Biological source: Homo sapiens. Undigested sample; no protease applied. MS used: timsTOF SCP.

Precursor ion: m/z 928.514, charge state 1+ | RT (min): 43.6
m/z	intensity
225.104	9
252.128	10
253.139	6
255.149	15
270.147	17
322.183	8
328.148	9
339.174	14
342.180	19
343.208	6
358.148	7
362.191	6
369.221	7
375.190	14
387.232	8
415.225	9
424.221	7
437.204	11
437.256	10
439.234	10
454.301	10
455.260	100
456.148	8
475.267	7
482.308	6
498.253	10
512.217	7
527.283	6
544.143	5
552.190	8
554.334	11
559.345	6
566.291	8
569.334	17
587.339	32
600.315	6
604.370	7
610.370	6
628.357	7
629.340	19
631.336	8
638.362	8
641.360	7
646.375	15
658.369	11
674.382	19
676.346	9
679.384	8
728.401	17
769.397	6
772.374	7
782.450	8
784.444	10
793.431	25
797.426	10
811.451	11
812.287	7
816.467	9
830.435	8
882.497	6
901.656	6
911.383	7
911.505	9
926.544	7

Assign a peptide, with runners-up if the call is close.
SLSSVLSHV
Probability correct: 99%

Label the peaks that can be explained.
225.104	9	int SH
252.128	10	n/a
253.139	6	n/a
255.149	15	y2
270.147	17	n/a
322.183	8	n/a
328.148	9	n/a
339.174	14	n/a
342.180	19	y3
343.208	6	n/a
358.148	7	n/a
362.191	6	n/a
369.221	7	n/a
375.190	14	b4
387.232	8	int LSSV
415.225	9	n/a
424.221	7	n/a
437.204	11	n/a
437.256	10	y4-H2O
439.234	10	n/a
454.301	10	n/a
455.260	100	y4
456.148	8	n/a
475.267	7	n/a
482.308	6	n/a
498.253	10	n/a
512.217	7	n/a
527.283	6	n/a
544.143	5	n/a
552.190	8	n/a
554.334	11	y5
559.345	6	a6
566.291	8	n/a
569.334	17	b6-H2O
587.339	32	b6
600.315	6	n/a
604.370	7	n/a
610.370	6	n/a
628.357	7	n/a
629.340	19	n/a
631.336	8	n/a
638.362	8	n/a
641.360	7	y6
646.375	15	a7
658.369	11	n/a
674.382	19	b7
676.346	9	n/a
679.384	8	n/a
728.401	17	y7
769.397	6	n/a
772.374	7	n/a
782.450	8	n/a
784.444	10	n/a
793.431	25	b8-H2O
797.426	10	n/a
811.451	11	b8
812.287	7	n/a
816.467	9	n/a
830.435	8	n/a
882.497	6	n/a
901.656	6	n/a
911.383	7	n/a
911.505	9	prec-NH3
926.544	7	n/a

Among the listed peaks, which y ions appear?
y2, y3, y4, y5, y6 and y7.

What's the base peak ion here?
Ion y4 is the peak at m/z 455.260: the last 4 residues (LSHV), charge 1+.

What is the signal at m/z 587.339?
m/z 587.339 is identified as b6, representing the first 6 residues (SLSSVL), charge 1+.

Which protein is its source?
Dehydrogenase/reductase SDR family member 1 (DHRS1, Q96LJ7), residues 277 to 285.